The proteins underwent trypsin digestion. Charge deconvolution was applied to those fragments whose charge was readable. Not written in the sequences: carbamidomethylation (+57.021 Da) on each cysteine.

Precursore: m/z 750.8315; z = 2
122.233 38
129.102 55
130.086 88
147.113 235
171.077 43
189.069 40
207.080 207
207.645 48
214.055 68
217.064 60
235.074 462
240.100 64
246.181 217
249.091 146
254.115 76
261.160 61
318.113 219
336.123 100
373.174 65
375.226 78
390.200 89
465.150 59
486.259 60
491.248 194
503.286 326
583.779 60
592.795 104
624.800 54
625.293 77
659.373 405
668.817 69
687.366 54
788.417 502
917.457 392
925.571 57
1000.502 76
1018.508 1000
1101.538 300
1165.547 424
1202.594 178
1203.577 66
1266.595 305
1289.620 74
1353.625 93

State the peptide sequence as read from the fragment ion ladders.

Precursor at m/z 750.8315 and 2+, hence neutral mass 1499.648 Da.

Reading the y ions from the C-terminus, with water plus a proton (19.018) as the start:
y1 147.113: +128.095 = K
y2 246.181: +99.068 = V
y3 375.226: +129.045 = E
y4 503.286: +128.060 = Q
y? 659.373: +156.087 = a gap that may be R, or G + V (this step gives no order)
y? 788.417: +129.044 = E
y? 917.457: +129.040 = E
y? 1018.508: +101.051 = T
y? 1165.547: +147.039 = M(+15.99)
y? 1266.595: +101.048 = T
y? 1353.625: +87.030 = S
Between the last y ion and the whole peptide (MH+): 147.03 = M(+15.99)

b series from the N-terminal end, starting value H+ (1.007):
b2 235.074: +234.067 = a gap that may be M(+15.99) + S (this step gives no order)
b3 336.123: +101.049 = T

These singly charged ions give only part of the sequence: M[Oxidation]STM[Oxidation]TEE<156.087>QEVK.

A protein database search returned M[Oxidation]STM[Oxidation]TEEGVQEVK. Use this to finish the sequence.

156.087 = GV (calculated 156.090)
Total: 1499.648 Da calculated, 1499.648 Da from the precursor.

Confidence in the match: secure, 99%
Marked peaks: y1+ 147.113, y2+ 246.181, y3+ 375.226, y4+ 503.286, y6+ 659.373, y7+ 788.417, y8+ 917.457, y9+ 1018.508, y10+ 1165.547, y11+ 1266.595, y12+ 1353.625, b2+ 235.074, b3+ 336.123, y1-H2O+ 129.102, y1-NH3+ 130.086, y4-NH3+ 486.259, y9-H2O+ 1000.502, y10-CH4SO+ 1101.538, y11-CH4SO+ 1202.594, y11-H2O++ 624.800, y11-NH3++ 625.293, y12-CH4SO+ 1289.620, b2-CH4SO+ 171.077, b2-H2O+ 217.064, b3-H2O+ 318.113, b4-H2O+ 465.150, a2+ 207.080, int(TM[Oxidation]) 249.091